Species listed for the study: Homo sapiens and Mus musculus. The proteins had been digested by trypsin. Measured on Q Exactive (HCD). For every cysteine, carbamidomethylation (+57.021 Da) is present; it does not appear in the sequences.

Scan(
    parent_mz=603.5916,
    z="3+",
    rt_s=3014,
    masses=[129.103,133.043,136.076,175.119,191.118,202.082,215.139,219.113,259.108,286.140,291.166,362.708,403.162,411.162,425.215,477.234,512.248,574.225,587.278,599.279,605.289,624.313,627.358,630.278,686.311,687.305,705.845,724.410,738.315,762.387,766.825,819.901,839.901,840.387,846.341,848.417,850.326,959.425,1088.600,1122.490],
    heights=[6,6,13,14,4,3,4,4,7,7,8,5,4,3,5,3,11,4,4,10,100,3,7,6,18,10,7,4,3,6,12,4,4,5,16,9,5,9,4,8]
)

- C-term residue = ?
  Residue: arginine (R).

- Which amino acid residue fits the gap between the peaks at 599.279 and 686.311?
  Measured gap 87.032 versus residue mass 87.032: a match to serine (S).

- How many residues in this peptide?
  Peptide length = 15 residues.

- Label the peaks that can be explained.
  133.043,Imm-C(cam)
136.076,Imm-Y
175.119,y(1)
259.108,b(2)-H2O
403.162,b(4)-H2O
411.162,int GSEH
425.215,y(3)
512.248,y(4)
599.279,y(5)
630.278,y(10)++
686.311,y(6)
738.315,y(12)++
766.825,y(13)++
846.341,y(7)
959.425,y(8)
1122.490,y(9)

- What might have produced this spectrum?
  (ac)-SFGSEHYLCSSSSYR
Chance of being right: 99%